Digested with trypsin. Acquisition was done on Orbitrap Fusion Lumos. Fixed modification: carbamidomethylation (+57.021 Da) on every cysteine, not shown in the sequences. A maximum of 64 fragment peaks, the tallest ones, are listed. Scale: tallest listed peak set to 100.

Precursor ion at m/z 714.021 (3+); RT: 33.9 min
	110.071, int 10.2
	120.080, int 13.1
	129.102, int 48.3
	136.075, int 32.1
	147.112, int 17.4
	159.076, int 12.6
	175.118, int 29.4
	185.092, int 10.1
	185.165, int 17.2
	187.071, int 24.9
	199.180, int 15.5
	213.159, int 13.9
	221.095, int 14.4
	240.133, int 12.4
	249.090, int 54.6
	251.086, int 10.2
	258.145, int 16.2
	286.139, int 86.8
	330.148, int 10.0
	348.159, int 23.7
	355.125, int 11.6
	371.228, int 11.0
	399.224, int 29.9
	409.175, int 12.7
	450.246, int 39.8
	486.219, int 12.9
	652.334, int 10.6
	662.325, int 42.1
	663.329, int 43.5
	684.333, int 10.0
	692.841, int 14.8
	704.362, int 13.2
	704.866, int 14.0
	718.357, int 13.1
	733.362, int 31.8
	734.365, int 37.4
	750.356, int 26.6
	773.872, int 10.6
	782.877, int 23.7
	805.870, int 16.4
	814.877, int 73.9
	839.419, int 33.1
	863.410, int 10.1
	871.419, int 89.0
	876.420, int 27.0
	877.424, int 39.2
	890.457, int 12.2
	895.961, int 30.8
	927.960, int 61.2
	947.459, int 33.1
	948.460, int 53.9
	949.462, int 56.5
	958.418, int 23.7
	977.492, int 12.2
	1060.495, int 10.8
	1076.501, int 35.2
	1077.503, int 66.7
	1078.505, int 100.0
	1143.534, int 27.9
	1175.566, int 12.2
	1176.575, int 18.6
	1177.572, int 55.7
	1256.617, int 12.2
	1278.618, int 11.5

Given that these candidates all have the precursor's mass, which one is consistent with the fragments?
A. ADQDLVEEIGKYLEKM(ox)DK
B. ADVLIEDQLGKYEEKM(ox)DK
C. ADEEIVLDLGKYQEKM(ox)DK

B, peptide ADVLIEDQLGKYEEKM(ox)DK. Matched b and y ions per candidate: 4 for A, 14 for B and 4 for C.

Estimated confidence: 99%
Matched peaks:
y1-H2O 129.10
immonium Y 136.08
y1 147.11
a2 159.08
b2 187.07
a3 258.15
b3 286.14
a4 371.23
b4 399.22
y3 409.18
int IEDQ 486.22
y11-NH3++ 684.33
y11++ 692.84
y12-CH4SO++ 718.36
y12++ 750.36
y13-CH4SO++ 782.88
y13-H2O++ 805.87
y13++ 814.88
y14-CH4SO++ 839.42
y14++ 871.42
y15-CH4SO++ 895.96
y15++ 927.96
y7 958.42
y16++ 977.49
y9 1143.53
y10 1256.62